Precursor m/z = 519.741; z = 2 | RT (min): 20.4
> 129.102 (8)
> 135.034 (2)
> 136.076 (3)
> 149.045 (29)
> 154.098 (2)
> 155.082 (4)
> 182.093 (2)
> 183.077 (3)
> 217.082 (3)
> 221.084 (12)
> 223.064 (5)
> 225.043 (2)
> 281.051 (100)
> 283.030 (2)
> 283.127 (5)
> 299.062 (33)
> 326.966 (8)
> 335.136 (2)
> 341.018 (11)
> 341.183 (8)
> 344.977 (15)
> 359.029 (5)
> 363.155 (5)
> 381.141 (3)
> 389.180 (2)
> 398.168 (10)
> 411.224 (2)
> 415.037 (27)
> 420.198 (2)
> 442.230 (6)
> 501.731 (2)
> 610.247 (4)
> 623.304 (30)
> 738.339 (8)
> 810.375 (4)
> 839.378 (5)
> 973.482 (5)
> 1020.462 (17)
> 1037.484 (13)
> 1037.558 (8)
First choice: QATDPDKTY
Match probability: 0.99
Other contenders: none close
PTMs: none
Formula: C44H67N11O18
Calculated mass: 1037.4666 Da
Cleavages seen: 5 of 8
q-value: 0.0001
Protein match: E3 ubiquitin-protein ligase RNF213 (RNF213, Q63HN8)
Identified fragments:
mz,ion
136.08,imm Y
182.09,b2-H2O+
183.08,b2-NH3+
283.13,y2+
398.17,b4-H2O+
411.22,y3+
420.20,y7++
610.25,b6-H2O+
623.30,y5+
738.34,y6+
839.38,y7+

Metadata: The material is from Homo sapiens. The sample: material: primary tumor tissue (sigmoid colon); clinical group: colon adenocarcinoma; extract: HLA class I peptides (W6/32 immunoprecipitation). The peptides were measured without protease digestion. The mass spectrometer used for acquisition was Orbitrap Ascend.